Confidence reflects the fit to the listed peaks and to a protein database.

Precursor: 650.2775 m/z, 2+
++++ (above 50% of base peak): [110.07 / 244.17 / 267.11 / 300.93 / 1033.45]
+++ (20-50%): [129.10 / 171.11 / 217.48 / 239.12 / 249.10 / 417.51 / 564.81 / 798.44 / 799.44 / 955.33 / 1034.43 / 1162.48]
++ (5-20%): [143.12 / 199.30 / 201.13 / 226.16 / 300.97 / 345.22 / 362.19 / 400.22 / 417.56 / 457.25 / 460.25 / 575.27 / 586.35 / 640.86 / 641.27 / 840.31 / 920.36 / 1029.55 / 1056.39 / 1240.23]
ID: HEIDDDDDTPK [99%]
PTMs: none; Backbone bonds with an ion: 7 of 10; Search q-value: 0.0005; Termini: one end was not made by the enzyme; Order not shown by the fragments: P10-K11
Assignments: 244.17 (y2), 345.22 (y3), 460.25 (y4), 575.27 (y5), 920.36 (y8), 1033.45 (y9), 1162.48 (y10), 267.11 (b2), 840.31 (b7), 955.33 (b8), 1056.39 (b9), 129.10 (y1-H2O), 226.16 (y2-H2O), 249.10 (b2-H2O), 362.19 (b3-H2O), 239.12 (a2), 641.27 (parent-H2O 2+), 110.07 (imm H)

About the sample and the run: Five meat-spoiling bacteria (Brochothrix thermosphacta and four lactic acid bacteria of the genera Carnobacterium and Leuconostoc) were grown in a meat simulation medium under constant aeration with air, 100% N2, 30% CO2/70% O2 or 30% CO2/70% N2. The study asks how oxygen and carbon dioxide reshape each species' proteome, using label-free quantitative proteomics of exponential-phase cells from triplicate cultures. Digestion enzyme: trypsin. The mass spectrometer used was Q Exactive HF-X, with HCD as the fragmentation method.